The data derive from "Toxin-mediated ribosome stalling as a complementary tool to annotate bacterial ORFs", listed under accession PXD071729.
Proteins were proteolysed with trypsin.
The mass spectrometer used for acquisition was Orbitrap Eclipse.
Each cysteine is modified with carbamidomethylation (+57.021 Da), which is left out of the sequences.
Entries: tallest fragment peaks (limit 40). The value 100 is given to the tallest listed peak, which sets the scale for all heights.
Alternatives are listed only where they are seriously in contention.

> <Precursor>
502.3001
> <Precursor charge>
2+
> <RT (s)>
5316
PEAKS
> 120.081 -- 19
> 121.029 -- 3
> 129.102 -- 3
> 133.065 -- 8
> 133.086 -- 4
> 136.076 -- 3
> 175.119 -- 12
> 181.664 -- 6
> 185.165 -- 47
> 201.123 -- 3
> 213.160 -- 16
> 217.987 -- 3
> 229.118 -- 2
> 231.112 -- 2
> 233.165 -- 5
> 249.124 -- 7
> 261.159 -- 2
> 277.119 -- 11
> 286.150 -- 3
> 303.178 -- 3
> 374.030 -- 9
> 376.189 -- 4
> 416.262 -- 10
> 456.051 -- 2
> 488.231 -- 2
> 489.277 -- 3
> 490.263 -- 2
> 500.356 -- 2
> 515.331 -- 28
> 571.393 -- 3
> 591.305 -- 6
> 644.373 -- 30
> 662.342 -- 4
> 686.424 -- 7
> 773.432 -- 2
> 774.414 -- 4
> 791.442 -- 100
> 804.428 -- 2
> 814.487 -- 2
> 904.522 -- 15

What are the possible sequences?
* VLFEVLQR (almost certain)

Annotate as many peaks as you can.
120.081 -> immonium F | 175.119 -> y1 | 185.165 -> a2 | 201.123 -> internal-EV-CO | 213.160 -> b2 | 229.118 -> internal-EV | 233.165 -> internal-LF-CO | 249.124 -> internal-FE-CO | 261.159 -> internal-LF | 277.119 -> internal-FE | 286.150 -> y2-NH3 | 303.178 -> y2 | 376.189 -> internal-FEV | 416.262 -> y3 | 489.277 -> b4 | 515.331 -> y4 | 644.373 -> y5 | 773.432 -> y6-H2O | 774.414 -> y6-NH3 | 791.442 -> y6 | 904.522 -> y7

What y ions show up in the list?
y1, y2, y3, y4, y5, y6 and y7.

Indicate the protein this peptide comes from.
Alpha-ketoglutarate-dependent sulfate ester dioxygenase (Rv3406, P9WKZ1), residues 217 to 224.